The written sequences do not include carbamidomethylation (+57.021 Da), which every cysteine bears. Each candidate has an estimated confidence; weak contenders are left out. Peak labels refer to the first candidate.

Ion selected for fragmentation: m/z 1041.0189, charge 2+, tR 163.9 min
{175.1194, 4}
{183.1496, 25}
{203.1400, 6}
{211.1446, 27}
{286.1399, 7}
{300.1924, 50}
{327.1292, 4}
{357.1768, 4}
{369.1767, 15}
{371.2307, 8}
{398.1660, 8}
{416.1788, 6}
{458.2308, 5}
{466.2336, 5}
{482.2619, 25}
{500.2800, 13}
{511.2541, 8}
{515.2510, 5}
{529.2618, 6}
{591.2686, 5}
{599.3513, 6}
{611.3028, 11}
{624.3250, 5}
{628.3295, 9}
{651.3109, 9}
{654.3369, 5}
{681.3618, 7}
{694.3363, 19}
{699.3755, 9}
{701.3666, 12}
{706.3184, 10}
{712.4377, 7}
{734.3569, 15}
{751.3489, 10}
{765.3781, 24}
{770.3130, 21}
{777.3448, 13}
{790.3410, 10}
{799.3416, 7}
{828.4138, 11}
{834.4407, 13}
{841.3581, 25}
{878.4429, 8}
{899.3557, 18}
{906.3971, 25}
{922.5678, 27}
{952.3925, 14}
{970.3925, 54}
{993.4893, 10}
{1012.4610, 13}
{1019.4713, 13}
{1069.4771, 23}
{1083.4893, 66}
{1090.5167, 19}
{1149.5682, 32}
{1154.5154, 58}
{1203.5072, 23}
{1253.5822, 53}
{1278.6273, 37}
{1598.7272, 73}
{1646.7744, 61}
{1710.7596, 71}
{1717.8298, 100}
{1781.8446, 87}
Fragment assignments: 1781.8446 b18; 300.1924 y3; 1278.6273 b13; 1149.5682 b12; 1069.4771 y10; 790.3410 b16-H2O²⁺; 628.3295 b7; 699.3755 b8; 371.2307 y4; 511.2541 b6-H2O; 681.3618 b8-H2O; 286.1399 b3; 529.2618 b6; 599.3513 y6; 203.1400 y2; 458.2308 b5; 357.1768 b4
Likeliest peptide: LDGATAVALEAHEM[Oxidation]GDLAPLA
Estimated confidence: confident
PTMs: oxidation on M14
Chemical formula: C89H145N23O32S
Monoisotopic mass: 2080.0147 Da
Intensity explained: 23%
Bonds covered: 13 of 20
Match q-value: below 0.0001
Protein match: Actin depolymerizing factor ADF (ADF, O15902)
Protein positions: 98-118
Taxon: Toxoplasma gondii
Order not fixed by the main ion series: L1-G3, L9-A11, M14-G15, D16-L17, L20-A21

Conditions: Species listed for the study: Homo sapiens and Toxoplasma gondii RH. Conditions of this sample: strain: RH AP2XII-1 mAID / AP2XI-2 mAID; material: infected human foreskin fibroblast cells; genotype: AP2XII-1 and AP2XI-2 conditional double knockdown (auxin-inducible degron); treatment: indole-3-acetic acid (AP2 depletion); time: 48 h; medium: DMEM with 10% fetal bovine serum. The protease used was trypsin. Instrument for these spectra: Q Exactive HF.